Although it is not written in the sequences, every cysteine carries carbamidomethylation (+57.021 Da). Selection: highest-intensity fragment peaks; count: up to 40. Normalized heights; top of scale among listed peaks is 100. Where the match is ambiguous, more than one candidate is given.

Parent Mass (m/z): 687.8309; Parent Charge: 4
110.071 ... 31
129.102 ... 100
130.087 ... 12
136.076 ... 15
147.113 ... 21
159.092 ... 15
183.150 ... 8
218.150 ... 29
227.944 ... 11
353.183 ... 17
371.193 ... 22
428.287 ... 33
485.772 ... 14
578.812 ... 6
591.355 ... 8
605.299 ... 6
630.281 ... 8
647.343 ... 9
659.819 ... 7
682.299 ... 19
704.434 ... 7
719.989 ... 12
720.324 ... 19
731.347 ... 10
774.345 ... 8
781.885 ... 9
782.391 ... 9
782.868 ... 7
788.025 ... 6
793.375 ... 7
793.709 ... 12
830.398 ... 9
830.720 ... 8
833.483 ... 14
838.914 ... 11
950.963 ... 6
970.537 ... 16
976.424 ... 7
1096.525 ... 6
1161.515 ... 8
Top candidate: [+42.0106]-AKEWGYASHNGPDHWHELYPIAK
Match confidence: secure, 99%
Formula: C128H174N34O35
Calculated mass: 2747.2881 Da
Matched intensity: 86%
Precursor neutral mass: 2747.294 Da
Order not fixed by the main ion series: A1-E3, G5-A7, G11-D13, P20-I21
Peaks accounted for:
110.071 ... 31 = H immonium
129.102 ... 100 = y1-H2O
130.087 ... 12 = y1-NH3
136.076 ... 15 = Y immonium
147.113 ... 21 = y1
159.092 ... 15 = W immonium
183.150 ... 8 = ?
218.150 ... 29 = y2
227.944 ... 11 = ?
353.183 ... 17 = b3-H2O
371.193 ... 22 = b3
428.287 ... 33 = y4
485.772 ... 14 = y8(2+)
578.812 ... 6 = y9(2+)
591.355 ... 8 = y5
605.299 ... 6 = y15(3+)
630.281 ... 8 = ?
647.343 ... 9 = y10(2+)
659.819 ... 7 = ?
682.299 ... 19 = b17(3+)
704.434 ... 7 = y6
719.989 ... 12 = b18(3+)
720.324 ... 19 = b18(3+) M+1
731.347 ... 10 = y19(3+)
774.345 ... 8 = b19(3+)
781.885 ... 9 = y13(2+)
782.391 ... 9 = y13(2+) M+1
782.868 ... 7 = ?
788.025 ... 6 = ?
793.375 ... 7 = y20(3+)
793.709 ... 12 = y20(3+) M+1
830.398 ... 9 = ?
830.720 ... 8 = ?
833.483 ... 14 = y7
838.914 ... 11 = y14(2+)
950.963 ... 6 = y16(2+)
970.537 ... 16 = y8
976.424 ... 7 = ?
1096.525 ... 6 = y19(2+)
1161.515 ... 8 = ?

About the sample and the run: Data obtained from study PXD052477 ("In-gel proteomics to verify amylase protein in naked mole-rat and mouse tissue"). Species listed for the study: Mus musculus and Heterocephalus glaber. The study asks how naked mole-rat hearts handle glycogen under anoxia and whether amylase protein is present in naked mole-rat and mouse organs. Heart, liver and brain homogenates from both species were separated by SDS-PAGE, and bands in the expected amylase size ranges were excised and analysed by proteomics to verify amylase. Conditions of this sample: extract: in-gel tryptic digest. Peptides were produced with trypsin as the protease. Spectra from Orbitrap Exploris 480, fragmentation method HCD.